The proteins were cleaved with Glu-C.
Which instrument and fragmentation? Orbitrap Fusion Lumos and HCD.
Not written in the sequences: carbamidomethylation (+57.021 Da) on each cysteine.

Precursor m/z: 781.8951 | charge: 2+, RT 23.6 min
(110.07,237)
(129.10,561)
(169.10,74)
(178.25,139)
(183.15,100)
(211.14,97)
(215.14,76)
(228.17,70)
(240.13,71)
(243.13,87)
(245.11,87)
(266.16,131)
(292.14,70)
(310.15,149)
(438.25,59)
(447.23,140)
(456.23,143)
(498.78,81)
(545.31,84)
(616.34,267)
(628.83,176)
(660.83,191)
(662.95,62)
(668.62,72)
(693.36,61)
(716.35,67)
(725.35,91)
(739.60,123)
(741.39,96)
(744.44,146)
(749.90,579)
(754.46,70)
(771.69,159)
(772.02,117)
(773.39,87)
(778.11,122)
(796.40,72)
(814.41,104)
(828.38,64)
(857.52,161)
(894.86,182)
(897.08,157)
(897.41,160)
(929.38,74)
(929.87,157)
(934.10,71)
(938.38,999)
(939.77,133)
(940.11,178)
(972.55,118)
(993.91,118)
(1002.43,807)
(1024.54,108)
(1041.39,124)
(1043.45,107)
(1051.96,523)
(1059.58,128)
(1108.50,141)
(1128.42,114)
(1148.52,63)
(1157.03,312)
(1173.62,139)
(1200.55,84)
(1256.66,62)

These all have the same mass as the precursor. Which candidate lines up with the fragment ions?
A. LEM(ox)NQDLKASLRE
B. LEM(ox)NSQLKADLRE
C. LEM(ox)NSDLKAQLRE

Result: C, LEM(ox)NSDLKAQLRE. Number of matched b and y ions: 5 for A, 6 for B and 10 for C.

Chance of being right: 0.99
Peak assignments: {"749.90": "prec-64^2", "616.34": "y5", "660.83": "y11^2", "628.83": "y11-64^2", "857.52": "y7", "744.44": "y6", "1173.62": "y10", "1059.58": "y9", "972.55": "y8", "725.35": "y12^2", "773.39": "prec-17^2", "243.13": "b2", "545.31": "y4", "215.14": "a2", "716.35": "y12-18^2", "1256.66": "y11-64", "693.36": "y12-64^2"}